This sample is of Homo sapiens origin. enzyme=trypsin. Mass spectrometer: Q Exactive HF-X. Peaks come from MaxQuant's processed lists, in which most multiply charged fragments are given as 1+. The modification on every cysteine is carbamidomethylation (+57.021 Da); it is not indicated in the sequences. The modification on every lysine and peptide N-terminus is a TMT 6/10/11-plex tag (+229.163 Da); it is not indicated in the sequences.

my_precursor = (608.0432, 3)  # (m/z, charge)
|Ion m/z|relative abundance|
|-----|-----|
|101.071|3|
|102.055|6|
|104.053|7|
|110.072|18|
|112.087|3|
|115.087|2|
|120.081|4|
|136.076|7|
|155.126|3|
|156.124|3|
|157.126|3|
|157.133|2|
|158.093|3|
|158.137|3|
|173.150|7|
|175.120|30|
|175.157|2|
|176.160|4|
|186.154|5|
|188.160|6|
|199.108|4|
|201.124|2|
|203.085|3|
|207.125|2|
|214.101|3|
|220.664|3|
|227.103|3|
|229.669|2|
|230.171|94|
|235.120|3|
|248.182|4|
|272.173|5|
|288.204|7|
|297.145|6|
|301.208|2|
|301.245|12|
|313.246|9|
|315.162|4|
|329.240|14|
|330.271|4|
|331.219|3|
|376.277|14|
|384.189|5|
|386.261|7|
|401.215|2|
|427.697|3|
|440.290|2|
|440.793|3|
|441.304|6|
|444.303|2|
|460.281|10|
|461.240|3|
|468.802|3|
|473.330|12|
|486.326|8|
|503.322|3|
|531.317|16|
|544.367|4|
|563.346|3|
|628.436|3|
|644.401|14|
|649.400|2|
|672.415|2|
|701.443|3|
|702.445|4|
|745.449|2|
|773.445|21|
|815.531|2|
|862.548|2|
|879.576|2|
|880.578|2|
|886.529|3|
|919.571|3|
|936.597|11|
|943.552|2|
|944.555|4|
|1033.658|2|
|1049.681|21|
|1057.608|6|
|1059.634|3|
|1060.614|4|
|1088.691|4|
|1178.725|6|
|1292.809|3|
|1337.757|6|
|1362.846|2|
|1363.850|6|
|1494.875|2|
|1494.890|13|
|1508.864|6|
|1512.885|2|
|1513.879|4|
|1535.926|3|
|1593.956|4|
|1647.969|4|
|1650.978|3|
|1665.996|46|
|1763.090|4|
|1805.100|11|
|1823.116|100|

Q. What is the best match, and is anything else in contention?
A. VMALELGPHKIR [confident, 99%]

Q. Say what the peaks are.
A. y1 (175.120), y2 (288.204), y5 (879.576), y5++ (440.290), y6 (936.597), y6++ (468.802), y7 (1049.681), y8 (1178.725), y10 (1362.846), b1 (329.240), b2 (460.281), b3 (531.317), b4 (644.401), b5 (773.445), b6 (886.529), b7 (943.552), y1-NH3 (158.093), y3-NH3 (628.436), y5-NH3 (862.548), y6-NH3 (919.571), a1 (301.245), a3 (503.322), a5 (745.449), internal GPHK (649.400), immonium E (102.055), immonium M (104.053), immonium H (110.072), immonium R-NH3 (112.087), cleaved tag (230.171), y5 13C (880.578)